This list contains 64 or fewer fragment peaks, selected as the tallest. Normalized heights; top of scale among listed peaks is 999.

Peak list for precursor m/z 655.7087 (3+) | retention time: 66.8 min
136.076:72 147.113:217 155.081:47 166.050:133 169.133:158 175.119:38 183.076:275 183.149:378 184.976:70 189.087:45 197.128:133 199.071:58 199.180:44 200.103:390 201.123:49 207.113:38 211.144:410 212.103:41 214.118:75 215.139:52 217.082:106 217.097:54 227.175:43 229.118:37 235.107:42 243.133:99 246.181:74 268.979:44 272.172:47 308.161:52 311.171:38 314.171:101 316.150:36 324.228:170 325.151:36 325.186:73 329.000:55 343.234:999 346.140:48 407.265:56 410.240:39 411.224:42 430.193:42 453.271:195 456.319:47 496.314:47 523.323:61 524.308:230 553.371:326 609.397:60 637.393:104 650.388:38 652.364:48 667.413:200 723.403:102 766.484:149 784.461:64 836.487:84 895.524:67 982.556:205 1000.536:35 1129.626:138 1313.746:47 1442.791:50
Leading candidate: AQPLIEALFSEVNPIPVK [confident, 99%]
Modified residues: none | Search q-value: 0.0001 | Organism: Roseburia intestinalis | Measured neutral mass: 1964.104 Da
Assignments: 147.113 y1, 169.133 PV-28 internal, 183.076 b2-17, 183.149 PL-28 internal, 189.087 SE-28 internal, 197.128 PV internal, 199.071 SE-18 internal, 199.180 LI-28 internal, 200.103 b2, 201.123 EV-28 internal, 207.113 FS-28 internal, 211.144 PL internal, 212.103 NP internal, 214.118 VN internal, 215.139 IE-28 internal, 217.082 SE internal, 217.097 FS-18 internal, 227.175 LI internal, 229.118 EV internal, 235.107 FS internal, 243.133 IE internal, 246.181 y2, 311.171 VNP internal, 314.171 IEA internal, 316.150 SEV internal, 324.228 PLI internal, 325.186 NPI internal, 343.234 y3, 407.265 PIPV internal, 410.240 b4, 430.193 SEVN internal, 453.271 PLIE internal, 456.319 y4, 523.323 b5, 524.308 PLIEA internal, 553.371 y5, 637.393 PLIEAL internal, 650.388 y6-17, 652.364 b6, 667.413 y6, 723.403 b7, 766.484 y7, 836.487 b8, 895.524 y8, 982.556 y9, 1129.626 y10, 1313.746 y12, 1442.791 y13

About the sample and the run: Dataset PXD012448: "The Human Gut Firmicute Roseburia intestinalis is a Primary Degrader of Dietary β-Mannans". This sample is of Roseburia intestinalis L1-82 origin. Sample details: strain: L1-82; genome: PRJNA30005; medium: YCFA with 0.5% glucose; time: mid-exponential phase. Proteins were proteolysed with trypsin. Instrument = Q Exactive; fragmentation = HCD.